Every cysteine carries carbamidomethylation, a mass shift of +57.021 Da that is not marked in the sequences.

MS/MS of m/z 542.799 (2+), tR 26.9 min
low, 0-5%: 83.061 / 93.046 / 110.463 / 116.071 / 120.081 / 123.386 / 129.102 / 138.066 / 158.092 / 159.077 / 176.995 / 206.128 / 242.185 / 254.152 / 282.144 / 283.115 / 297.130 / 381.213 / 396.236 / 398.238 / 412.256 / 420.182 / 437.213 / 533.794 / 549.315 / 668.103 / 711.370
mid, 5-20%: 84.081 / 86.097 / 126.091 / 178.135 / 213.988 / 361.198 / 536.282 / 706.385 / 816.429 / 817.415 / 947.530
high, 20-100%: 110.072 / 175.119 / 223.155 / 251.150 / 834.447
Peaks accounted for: immonium L/I at 86.097, immonium H at 110.072, immonium F at 120.081, immonium K(ac)-NH3 at 126.091, y1-NH3 at 158.092, y1 at 175.119, a2 at 223.155, b2 at 251.150, b3-H2O at 361.198, internal QK(+42.01)V at 398.238, internal LQK(+42.01) at 412.256, y3 at 437.213, p-H2O++ at 533.794, y4 at 536.282, b4 at 549.315, y5 at 706.385, y6-H2O at 816.429, y6-NH3 at 817.415, y6 at 834.447, y7 at 947.530
ID: HLQK(+42.01)VFDR (very high, 99%)
Modified residues: acetylation on K4
Elemental formula: C49H77N15O13
Monoisotopic mass: 1083.5825 Da
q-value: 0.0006
Neutral mass: 1083.583 Da
Termini: one end was not made by the enzyme
Residues the ladder does not order: F6-D7

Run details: The sample was taken from Homo sapiens. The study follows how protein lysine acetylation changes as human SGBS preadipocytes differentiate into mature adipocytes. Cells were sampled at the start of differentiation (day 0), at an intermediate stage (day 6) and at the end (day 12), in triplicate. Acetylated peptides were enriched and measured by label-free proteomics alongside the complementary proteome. Experimental condition: strain: SGBS; material: differentiating adipocytes (cells); treatment: adipogenic differentiation; extract: acetyl-lysine immunoaffinity enriched peptides. Digestion protease: trypsin. Measurements were performed with Q Exactive HF as the instrument.